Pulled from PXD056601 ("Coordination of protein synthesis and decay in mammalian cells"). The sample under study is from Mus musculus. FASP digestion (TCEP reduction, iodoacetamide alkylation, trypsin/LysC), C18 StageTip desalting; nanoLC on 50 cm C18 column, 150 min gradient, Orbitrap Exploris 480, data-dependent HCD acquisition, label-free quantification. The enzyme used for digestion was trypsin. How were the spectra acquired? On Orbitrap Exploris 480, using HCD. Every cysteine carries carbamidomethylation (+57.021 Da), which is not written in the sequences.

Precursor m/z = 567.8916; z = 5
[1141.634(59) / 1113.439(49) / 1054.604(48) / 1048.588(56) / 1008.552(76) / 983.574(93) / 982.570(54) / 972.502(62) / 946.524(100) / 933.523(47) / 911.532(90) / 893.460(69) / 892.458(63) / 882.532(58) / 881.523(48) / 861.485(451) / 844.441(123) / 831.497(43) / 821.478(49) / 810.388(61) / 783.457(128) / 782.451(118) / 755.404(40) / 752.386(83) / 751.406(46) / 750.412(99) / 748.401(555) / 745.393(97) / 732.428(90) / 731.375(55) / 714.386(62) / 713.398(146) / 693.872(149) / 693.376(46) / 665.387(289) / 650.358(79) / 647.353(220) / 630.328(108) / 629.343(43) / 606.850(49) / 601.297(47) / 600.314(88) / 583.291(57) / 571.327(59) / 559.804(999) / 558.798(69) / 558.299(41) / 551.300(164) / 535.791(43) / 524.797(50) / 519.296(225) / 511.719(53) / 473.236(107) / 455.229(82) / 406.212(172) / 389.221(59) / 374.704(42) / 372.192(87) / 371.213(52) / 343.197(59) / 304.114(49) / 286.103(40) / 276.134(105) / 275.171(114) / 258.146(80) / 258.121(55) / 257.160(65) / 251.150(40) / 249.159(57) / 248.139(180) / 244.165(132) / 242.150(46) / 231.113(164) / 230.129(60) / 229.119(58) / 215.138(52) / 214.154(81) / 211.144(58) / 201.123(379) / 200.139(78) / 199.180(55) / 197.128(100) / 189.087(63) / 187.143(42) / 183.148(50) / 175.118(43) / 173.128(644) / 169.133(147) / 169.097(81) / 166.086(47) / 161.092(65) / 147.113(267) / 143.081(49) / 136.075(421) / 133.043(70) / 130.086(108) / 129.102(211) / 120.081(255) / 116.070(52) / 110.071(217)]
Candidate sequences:
1. VETVHCSACSVYIPALHSSVQLHLK - 0.60
Precursor neutral mass: 2834.422 Da
Annotated peaks:
147.11,y1 +K
911.53,y8
1048.59,y9 +H
524.80,y9 2+
665.39,y12 2+ +PAL
229.12,b2 +VE
129.10,y1-H2O
130.09,y1-NH3
1113.44,b10-H2O
201.12,a2
110.07,immonium H
133.04,immonium C(cam)
136.08,immonium Y
Likely co-fragmented peptide: QFLTQLMQK [z=2] - y2 275.17, b2 276.13, b3 389.22, y3 406.21, y4 519.30, y5 647.35, y6 748.40, y7 861.49, y8 1008.55